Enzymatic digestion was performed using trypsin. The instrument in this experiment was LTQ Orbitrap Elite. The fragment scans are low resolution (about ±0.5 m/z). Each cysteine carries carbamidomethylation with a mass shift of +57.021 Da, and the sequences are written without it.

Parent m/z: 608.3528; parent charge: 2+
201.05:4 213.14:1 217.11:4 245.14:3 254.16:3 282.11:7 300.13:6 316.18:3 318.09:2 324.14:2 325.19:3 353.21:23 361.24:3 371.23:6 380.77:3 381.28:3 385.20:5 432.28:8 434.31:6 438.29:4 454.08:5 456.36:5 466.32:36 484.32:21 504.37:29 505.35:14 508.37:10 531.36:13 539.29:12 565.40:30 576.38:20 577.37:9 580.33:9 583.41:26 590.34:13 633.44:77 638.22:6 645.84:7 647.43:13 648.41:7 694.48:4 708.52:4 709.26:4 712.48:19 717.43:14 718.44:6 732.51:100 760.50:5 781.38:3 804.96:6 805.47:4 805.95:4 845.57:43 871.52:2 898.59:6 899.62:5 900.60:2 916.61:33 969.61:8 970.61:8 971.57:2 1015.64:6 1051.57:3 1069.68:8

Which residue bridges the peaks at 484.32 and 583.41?
Delta = 99.09; match: valine (V) (residue mass 99.07).

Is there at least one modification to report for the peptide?
No.

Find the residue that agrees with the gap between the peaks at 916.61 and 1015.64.
Gap 99.03: valine (V), residue mass 99.07.

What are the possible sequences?
* EAVALVEPFLK 99%

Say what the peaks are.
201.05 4 b2
213.14 1 unknown
217.11 4 unknown
245.14 3 unknown
254.16 3 unknown
282.11 7 unknown
300.13 6 b3
316.18 3 unknown
318.09 2 unknown
324.14 2 unknown
325.19 3 unknown
353.21 23 b4-H2O
361.24 3 unknown
371.23 6 b4
380.77 3 unknown
381.28 3 unknown
385.20 5 unknown
432.28 8 unknown
434.31 6 unknown
438.29 4 unknown
454.08 5 unknown
456.36 5 a5
466.32 36 b5-H2O
484.32 21 b5
504.37 29 y4
505.35 14 unknown
508.37 10 y9^2
531.36 13 unknown
539.29 12 unknown
565.40 30 b6-H2O
576.38 20 unknown
577.37 9 unknown
580.33 9 unknown
583.41 26 b6
590.34 13 unknown
633.44 77 y5
638.22 6 unknown
645.84 7 unknown
647.43 13 unknown
648.41 7 unknown
694.48 4 b7-H2O
708.52 4 unknown
709.26 4 unknown
712.48 19 b7
717.43 14 unknown
718.44 6 unknown
732.51 100 y6
760.50 5 unknown
781.38 3 unknown
804.96 6 unknown
805.47 4 unknown
805.95 4 unknown
845.57 43 y7
871.52 2 unknown
898.59 6 y8-H2O
899.62 5 unknown
900.60 2 unknown
916.61 33 y8
969.61 8 unknown
970.61 8 unknown
971.57 2 unknown
1015.64 6 y9
1051.57 3 b10-H2O
1069.68 8 unknown

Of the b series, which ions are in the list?
b2, b3, b4, b5, b6 and b7.

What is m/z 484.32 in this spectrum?
Peak at m/z 484.32, assigned b5: the first 5 residues (EAVAL), charge 1+.